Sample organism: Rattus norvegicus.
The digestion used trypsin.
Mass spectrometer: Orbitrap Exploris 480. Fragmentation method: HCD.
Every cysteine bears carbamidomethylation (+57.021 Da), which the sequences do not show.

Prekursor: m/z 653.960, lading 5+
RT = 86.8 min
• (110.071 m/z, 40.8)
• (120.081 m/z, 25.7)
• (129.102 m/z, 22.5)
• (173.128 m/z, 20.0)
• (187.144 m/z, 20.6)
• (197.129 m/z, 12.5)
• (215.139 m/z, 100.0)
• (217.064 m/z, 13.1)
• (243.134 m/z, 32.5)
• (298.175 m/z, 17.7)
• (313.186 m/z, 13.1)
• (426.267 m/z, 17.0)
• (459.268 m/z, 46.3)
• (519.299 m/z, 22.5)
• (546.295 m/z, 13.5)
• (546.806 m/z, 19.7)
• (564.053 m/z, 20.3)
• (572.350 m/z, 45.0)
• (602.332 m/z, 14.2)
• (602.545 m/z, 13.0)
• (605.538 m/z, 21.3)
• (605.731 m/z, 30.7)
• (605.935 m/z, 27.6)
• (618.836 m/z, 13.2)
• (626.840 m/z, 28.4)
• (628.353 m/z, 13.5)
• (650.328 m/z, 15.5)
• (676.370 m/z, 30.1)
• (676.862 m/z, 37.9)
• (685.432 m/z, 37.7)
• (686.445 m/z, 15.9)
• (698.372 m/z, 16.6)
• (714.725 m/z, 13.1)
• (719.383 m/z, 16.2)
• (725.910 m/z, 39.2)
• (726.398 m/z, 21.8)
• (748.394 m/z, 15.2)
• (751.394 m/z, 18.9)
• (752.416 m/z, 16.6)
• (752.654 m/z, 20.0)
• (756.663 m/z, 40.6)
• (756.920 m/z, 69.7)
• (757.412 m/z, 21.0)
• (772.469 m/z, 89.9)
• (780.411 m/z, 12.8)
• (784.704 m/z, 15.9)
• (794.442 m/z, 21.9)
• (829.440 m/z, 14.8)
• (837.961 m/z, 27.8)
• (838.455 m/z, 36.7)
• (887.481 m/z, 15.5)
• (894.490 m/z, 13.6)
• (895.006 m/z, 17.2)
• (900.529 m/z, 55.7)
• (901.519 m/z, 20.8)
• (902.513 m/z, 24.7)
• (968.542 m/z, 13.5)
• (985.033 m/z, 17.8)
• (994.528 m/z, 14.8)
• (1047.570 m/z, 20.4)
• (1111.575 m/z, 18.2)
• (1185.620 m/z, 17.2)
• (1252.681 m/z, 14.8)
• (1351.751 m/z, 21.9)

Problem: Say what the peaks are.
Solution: 459.268 (y4), 572.350 (y5), 685.432 (y6), 772.469 (y7), 900.529 (y8), 519.299 (y9++), 1252.681 (y11), 626.840 (y11++), 1351.751 (y12), 676.370 (y12++), 725.910 (y13++), 794.442 (y14++), 837.961 (y15++), 894.490 (y16++), 698.372 (y19+++), 1111.575 (y20++), 605.538 (y27^5), 243.134 (b2), 829.440 (y15-NH3++), 994.528 (y18-H2O++), 752.416 (b7-NH3), 215.139 (a2), 313.186 (int(PSK)), 110.071 (imm(H)), 120.081 (imm(F))

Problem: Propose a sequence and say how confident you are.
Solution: LEPSKITKFESAFLSHVVSQHQSLLGNIR - 99%